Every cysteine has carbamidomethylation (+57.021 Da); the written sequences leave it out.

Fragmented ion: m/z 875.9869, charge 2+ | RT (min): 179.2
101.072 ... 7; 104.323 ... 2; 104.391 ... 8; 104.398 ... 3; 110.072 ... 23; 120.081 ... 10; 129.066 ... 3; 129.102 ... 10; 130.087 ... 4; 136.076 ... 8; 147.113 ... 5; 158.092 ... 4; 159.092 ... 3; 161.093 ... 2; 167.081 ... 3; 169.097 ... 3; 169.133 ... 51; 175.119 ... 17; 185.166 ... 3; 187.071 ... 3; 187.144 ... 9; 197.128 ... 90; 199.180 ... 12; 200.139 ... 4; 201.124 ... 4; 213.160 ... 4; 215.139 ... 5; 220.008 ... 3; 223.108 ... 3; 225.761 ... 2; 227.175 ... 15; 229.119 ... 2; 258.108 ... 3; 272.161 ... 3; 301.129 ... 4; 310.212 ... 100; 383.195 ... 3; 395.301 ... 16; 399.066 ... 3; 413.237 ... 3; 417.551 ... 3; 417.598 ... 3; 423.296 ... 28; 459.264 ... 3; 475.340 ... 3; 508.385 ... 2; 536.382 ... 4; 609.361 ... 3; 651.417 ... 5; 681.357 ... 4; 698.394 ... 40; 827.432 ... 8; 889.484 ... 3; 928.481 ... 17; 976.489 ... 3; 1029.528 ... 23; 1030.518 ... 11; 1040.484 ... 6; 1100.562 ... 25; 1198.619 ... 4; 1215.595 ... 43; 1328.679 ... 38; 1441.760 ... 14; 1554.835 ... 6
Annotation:
- 175.119: y1 +R
- 459.264: y5
- 698.394: y8 +PAA
- 827.432: y9 +E
- 928.481: y10 +T
- 1029.528: y11 +T
- 1100.562: y12 +A
- 1215.595: y13 +D
- 1328.679: y14 +I
- 1441.760: y15 +I
- 1554.835: y16 +L
- 197.128: b2 +PV
- 310.212: b3 +L
- 423.296: b4 +I
- 536.382: b5 +I
- 158.092: y1-NH3
- 169.133: a2
- 395.301: a4
- 508.385: a5
- 169.097: internal PA
- 185.166: internal VL-CO
- 187.071: internal DA
- 199.180: internal LI-CO
- 201.124: internal ID-CO
- 213.160: internal VL
- 227.175: internal LI
- 229.119: internal ID
- 413.237: internal IIDA
First choice: PVLIIDATTEPAAAAAAR
Estimated confidence: firm, 99%
Molecular formula: C77H131N21O25; Calculated mass: 1749.9625 Da; Precursor mass error: -1.9 ppm; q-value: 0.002; Protein's organism: Bordetella bronchiseptica; Measured neutral mass: 1749.959 Da; Cleavage: one end was not made by the enzyme

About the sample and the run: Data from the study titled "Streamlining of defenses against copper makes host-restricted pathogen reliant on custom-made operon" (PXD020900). Sample origin: Bordetella bronchiseptica. The sample: material: cells; medium: Stainer-Scholte medium. The digesting enzyme was trypsin. The instrument in this experiment was Q Exactive.